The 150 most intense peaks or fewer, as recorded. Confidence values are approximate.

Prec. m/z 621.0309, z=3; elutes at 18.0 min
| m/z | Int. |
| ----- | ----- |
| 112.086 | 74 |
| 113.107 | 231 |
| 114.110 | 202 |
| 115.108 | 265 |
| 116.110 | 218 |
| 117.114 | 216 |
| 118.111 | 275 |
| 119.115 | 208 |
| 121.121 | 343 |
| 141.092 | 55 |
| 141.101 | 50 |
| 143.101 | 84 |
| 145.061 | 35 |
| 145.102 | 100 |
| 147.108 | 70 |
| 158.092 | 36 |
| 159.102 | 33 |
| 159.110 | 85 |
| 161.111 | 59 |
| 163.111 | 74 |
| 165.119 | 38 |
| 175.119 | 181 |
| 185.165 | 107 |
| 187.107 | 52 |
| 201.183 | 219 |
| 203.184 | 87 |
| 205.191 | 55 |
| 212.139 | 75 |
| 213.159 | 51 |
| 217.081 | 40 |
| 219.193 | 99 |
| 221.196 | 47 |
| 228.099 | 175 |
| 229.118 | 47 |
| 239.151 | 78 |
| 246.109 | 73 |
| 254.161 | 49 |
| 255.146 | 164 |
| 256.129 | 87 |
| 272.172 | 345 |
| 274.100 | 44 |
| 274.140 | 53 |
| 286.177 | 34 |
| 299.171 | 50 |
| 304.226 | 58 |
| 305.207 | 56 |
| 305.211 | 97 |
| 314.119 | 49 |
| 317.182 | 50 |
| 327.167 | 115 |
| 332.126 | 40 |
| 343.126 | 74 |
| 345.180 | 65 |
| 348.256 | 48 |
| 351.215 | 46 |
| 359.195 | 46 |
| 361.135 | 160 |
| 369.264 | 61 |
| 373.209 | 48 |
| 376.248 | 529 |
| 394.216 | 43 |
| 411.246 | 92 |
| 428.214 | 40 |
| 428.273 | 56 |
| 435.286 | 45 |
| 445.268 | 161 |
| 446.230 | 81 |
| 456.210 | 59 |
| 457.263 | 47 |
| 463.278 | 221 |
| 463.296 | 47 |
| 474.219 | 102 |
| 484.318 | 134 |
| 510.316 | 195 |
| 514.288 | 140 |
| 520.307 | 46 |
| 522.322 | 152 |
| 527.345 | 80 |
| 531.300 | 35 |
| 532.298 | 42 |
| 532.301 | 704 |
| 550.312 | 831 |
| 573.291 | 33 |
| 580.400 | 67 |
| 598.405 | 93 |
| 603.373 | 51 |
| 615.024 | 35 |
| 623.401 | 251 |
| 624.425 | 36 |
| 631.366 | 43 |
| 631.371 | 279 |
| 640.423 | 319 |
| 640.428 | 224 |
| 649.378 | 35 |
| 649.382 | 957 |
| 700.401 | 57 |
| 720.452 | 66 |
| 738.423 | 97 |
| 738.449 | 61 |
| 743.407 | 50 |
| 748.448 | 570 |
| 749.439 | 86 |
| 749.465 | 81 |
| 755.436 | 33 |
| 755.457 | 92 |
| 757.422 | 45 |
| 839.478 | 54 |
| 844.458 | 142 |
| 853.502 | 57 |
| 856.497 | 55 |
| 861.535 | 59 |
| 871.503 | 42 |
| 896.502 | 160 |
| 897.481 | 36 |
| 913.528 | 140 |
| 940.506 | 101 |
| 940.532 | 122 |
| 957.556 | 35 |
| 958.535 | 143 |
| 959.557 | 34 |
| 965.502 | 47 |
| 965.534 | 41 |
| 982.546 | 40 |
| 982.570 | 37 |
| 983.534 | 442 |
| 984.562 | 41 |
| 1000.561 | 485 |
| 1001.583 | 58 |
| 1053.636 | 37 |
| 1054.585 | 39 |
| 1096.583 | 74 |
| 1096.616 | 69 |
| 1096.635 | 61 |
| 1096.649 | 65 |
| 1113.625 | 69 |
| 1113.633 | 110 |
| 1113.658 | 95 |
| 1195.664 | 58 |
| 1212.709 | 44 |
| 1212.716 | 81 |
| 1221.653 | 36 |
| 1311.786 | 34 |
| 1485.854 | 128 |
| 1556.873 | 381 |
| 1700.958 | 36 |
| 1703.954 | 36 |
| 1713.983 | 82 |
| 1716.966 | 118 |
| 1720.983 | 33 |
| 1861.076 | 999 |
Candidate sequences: {"(itraq8)-ASSVVISGTDIVRPR": 0.99}
Precursor mass error: -1.4 ppm | Share of listed intensity explained: 68%
Interpreted peaks: 175.12 y1 | 272.17 y2 | 428.27 y3 | 527.35 y4 | 640.42 y5 | 755.46 y6 | 856.50 y7 | 913.53 y8 | 457.26 y8^2 | 1000.56 y9 | 1113.63 y10 | 1212.72 y11 | 1311.79 y12 | 1485.85 y14 | 376.25 b1 | 463.28 b2 | 550.31 b3 | 649.38 b4 | 748.45 b5 | 861.54 b6 | 1221.65 b10 | 158.09 y1-NH3 | 254.16 y2-H2O | 255.15 y2-NH3 | 411.25 y3-NH3 | 510.32 y4-NH3 | 623.40 y5-NH3 | 738.42 y6-NH3 | 839.48 y7-NH3 | 896.50 y8-NH3 | 982.55 y9-H2O | 983.53 y9-NH3 | 1096.62 y10-NH3 | 1195.66 y11-NH3 | 445.27 b2-H2O | 532.30 b3-H2O | 631.37 b4-H2O | 348.26 a1 | 435.29 a2 | 522.32 a3 | 720.45 a5 | 615.02 precursor-H2O^3 | 1861.08 precursor | 145.06 internal-SG | 185.17 internal-VI-CO | 187.11 internal-SV | 213.16 internal-VI | 217.08 internal-TD | 228.10 internal-SGT-H2O | 229.12 internal-DI | 246.11 internal-SGT | 256.13 internal-SSV-H2O | 274.14 internal-SSV | 286.18 internal-SVV | 359.20 internal-ISGT | 361.14 internal-SGTD | 373.21 internal-SSVV | 112.09 imm R-NH3 | 305.21 whole tag | 113.11 reporter ion | 114.11 reporter ion | 115.11 reporter ion | 116.11 reporter ion | 117.11 reporter ion | 118.11 reporter ion | 119.12 reporter ion | 121.12 reporter ion

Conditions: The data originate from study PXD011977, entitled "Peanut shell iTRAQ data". The sample derives from Arachis hypogaea. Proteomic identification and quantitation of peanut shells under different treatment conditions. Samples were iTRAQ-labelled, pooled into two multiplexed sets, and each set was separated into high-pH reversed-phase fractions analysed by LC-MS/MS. Experimental condition: run type: fraction series; material: shell; extract: high-pH reversed-phase peptide fraction; itraq channels: mixed treatment conditions. The enzyme used for digestion was trypsin. Instrument | TripleTOF 5600.